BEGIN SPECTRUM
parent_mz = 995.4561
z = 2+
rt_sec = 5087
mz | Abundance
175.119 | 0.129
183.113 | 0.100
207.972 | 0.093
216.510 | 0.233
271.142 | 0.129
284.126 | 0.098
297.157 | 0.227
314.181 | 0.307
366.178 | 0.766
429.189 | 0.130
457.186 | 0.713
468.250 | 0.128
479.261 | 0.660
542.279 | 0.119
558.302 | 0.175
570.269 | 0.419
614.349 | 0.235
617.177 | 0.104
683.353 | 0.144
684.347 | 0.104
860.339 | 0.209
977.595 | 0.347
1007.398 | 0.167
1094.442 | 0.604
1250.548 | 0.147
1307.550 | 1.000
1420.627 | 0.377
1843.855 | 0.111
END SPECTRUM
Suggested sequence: (+26)-VGNC(cam)LIGGVSFTYC(cam)C(cam)TR (good, 90%)
Calculated mass: 1988.8907 Da; Error: +3.5 ppm; Bond coverage: 9 of 16; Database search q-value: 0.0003; Source protein: Defensin alpha 4 (DEFA4, P12838); Protein positions: 79-95; Protein's organism: Homo sapiens; Precursor neutral mass: 1988.898 Da; Residues the ladder does not order: V1-G2, G7-V9, T12-T16
Labelled peaks:
175.119: y1+
183.113: b2+
297.157: b3+
429.189: a4+
457.186: b4+
542.279: a5+
570.269: b5+
683.353: b6+
860.339: y6+
1007.398: y7+
1094.442: y8+
1307.550: y11+
1420.627: y12+

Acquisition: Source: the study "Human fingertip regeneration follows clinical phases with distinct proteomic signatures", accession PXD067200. The sample was obtained from Homo sapiens. Experimental condition: material: wound fluid; clinical group: fingertip amputation wound; treatment: silicone finger cap. Digestion enzyme: trypsin. The instrument used was Q Exactive HF.